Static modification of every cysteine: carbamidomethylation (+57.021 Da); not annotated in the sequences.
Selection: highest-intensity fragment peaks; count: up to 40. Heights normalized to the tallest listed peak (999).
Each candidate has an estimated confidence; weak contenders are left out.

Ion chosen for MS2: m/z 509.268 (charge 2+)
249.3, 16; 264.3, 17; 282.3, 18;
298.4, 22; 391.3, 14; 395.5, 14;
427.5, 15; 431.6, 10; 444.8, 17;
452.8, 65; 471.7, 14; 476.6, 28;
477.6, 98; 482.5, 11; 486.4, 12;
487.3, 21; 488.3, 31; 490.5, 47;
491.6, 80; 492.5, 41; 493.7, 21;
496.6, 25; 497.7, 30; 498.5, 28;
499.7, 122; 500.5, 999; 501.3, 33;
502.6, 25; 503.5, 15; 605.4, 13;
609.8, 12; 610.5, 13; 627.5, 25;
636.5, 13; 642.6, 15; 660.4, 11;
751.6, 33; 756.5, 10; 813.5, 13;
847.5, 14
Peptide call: EHDQLIEK(+6.02)
ID confidence: 0.99
Modified residues: a heavy SILAC label on K8
Explained intensity: 52%
Bond coverage: 1 of 7
Protein: Exportin-1 (XPO1, O14980)
Residues: 332-339
Order not fixed by the main ion series: E1-H2, D3-K8
Peaks accounted for:
249.3, 16 none; 264.3, 17 none; 282.3, 18 none;
298.4, 22 none; 391.3, 14 none; 395.5, 14 none;
427.5, 15 none; 431.6, 10 none; 444.8, 17 none;
452.8, 65 none; 471.7, 14 none; 476.6, 28 none;
477.6, 98 none; 482.5, 11 none; 486.4, 12 none;
487.3, 21 none; 488.3, 31 none; 490.5, 47 y4-18;
491.6, 80 none; 492.5, 41 none; 493.7, 21 none;
496.6, 25 none; 497.7, 30 none; 498.5, 28 none;
499.7, 122 none; 500.5, 999 parent-18^2; 501.3, 33 none;
502.6, 25 none; 503.5, 15 none; 605.4, 13 none;
609.8, 12 none; 610.5, 13 none; 627.5, 25 none;
636.5, 13 none; 642.6, 15 none; 660.4, 11 none;
751.6, 33 y6; 756.5, 10 none; 813.5, 13 none;
847.5, 14 none

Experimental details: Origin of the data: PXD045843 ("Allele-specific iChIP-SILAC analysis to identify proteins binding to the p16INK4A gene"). Derived from Homo sapiens. Experimental condition: strain: HCT116; material: cells; treatment: anti-FLAG immunoprecipitation (iChIP of p16INK4A locus). Peptides were produced with trypsin as the protease. MS instrument: LTQ Orbitrap Velos | fragmentation: CID. MS2 resolution: low (0.5 m/z tolerance).